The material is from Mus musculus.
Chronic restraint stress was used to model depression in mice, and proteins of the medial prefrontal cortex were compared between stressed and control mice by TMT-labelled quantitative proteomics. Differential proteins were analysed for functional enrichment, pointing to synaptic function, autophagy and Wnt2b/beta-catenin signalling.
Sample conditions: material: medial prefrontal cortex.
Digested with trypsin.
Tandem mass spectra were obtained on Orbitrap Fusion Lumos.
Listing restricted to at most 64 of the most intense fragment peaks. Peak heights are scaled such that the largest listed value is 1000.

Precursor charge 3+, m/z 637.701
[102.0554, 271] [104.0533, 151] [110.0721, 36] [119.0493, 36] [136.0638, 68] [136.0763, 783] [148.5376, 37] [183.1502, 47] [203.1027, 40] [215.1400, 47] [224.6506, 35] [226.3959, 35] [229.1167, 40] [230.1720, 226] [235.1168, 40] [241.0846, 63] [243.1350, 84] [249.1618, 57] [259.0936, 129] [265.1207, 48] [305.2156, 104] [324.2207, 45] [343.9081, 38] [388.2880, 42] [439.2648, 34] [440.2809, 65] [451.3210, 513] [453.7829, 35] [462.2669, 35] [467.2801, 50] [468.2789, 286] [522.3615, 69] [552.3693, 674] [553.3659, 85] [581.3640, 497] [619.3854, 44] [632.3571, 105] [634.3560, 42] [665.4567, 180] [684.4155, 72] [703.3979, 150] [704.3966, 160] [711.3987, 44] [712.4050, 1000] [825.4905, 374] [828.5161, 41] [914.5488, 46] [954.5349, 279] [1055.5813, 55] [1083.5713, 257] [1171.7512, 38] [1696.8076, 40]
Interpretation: (tmtpro)-YLMIEEYLTK(tmtpro)
Confidence: 0.99
Mods: a TMTpro tag on the N-terminus and a TMTpro tag on K10 | Theoretical neutral mass: 1910.0720 Da | Share of listed intensity explained: 77% | Bonds covered: 9 of 9 | Protein: BAG family molecular chaperone regulator 3 (Bag3, Q9JLV1) | Organism: Mus musculus | Neutral mass: 1910.081 Da | Order not shown by the fragments: none
Annotation:
102.06,Imm-E
104.05,Imm-M
136.08,Imm-Y
215.14,int LT
241.08,int EE-H2O
243.14,int IE
259.09,int EE
305.22,tag ion
440.28,a1
451.32,y1
468.28,b1
552.37,y2
553.37,a2
581.36,b2
665.46,y3
684.42,a3
712.41,b3
825.49,b4
828.52,y4
954.53,b5
1055.58,a6
1083.57,b6